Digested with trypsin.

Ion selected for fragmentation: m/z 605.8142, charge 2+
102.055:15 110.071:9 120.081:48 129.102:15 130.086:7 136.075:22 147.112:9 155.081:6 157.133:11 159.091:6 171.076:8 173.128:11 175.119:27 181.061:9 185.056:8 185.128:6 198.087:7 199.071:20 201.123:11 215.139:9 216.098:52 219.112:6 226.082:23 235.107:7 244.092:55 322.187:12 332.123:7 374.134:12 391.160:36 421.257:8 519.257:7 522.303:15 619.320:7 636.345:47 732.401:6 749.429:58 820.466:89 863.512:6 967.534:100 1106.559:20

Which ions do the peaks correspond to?
175.119 (y1+) | 322.187 (y2+) | 421.257 (y3+) | 522.303 (y4+) | 636.345 (y5+) | 749.429 (y6+) | 820.466 (y7+) | 967.534 (y8+) | 244.092 (b2+) | 391.160 (b3+) | 619.320 (y5-NH3+) | 732.401 (y6-NH3+) | 226.082 (b2-H2O+) | 374.134 (b3-NH3+) | 216.098 (a2+) | 157.133 (int. AL-CO) | 173.128 (int. TV-CO) | 185.128 (int. AL) | 201.123 (int. TV) | 219.112 (int. FA) | 102.055 (imm(E)) | 120.081 (imm(F))

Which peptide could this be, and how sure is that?
- NEFALNTVFR (prob. 99%)

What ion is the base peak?
m/z 967.534 is y8+: the last 8 residues (FALNTVFR), charge 1+.